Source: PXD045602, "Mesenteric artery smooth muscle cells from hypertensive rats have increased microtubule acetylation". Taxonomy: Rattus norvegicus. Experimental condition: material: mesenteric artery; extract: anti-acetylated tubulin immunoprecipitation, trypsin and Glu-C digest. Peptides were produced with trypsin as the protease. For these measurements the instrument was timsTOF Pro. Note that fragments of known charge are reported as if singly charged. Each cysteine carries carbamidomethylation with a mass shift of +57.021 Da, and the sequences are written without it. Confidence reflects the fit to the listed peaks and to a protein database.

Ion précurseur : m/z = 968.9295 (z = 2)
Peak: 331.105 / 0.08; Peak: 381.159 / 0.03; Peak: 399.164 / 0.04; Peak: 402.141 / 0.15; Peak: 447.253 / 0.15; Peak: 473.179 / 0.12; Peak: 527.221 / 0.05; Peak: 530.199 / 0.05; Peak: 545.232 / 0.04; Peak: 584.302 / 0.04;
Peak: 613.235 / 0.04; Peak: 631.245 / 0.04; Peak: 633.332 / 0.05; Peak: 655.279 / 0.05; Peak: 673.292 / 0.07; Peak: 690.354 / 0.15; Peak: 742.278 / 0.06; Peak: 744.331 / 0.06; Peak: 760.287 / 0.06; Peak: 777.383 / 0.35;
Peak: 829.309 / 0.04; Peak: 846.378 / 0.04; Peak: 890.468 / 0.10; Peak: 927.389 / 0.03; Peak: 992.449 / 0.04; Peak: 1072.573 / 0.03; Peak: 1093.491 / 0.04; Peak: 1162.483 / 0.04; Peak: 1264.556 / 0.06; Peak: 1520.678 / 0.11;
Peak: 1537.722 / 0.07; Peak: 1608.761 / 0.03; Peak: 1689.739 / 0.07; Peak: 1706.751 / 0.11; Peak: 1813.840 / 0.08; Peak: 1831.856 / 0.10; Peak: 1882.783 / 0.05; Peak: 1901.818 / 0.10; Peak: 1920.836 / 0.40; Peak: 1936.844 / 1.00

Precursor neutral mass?
M = (m/z − 1.00728) × 2 = 1935.844 Da.

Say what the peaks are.
399.164 -> b3-H2O, 527.221 -> b4-H2O, 545.232 -> b4, 584.302 -> y5, 655.279 -> b5-H2O, 673.292 -> b5, 744.331 -> y6, 927.389 -> b8-H2O, 992.449 -> y8, 1093.491 -> y9, 1264.556 -> y11, 1520.678 -> y13, 1689.739 -> y14-NH3, 1706.751 -> y14, 1936.844 -> parent

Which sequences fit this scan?
ETWQQGNTFTCSVLHE (very high, 99%)

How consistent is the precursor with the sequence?
+1.2 ppm, based on a calculated m/z of 968.9283.

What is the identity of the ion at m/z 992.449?
m/z 992.449 represents y8, namely the last 8 residues (FTCSVLHE), charge 1+.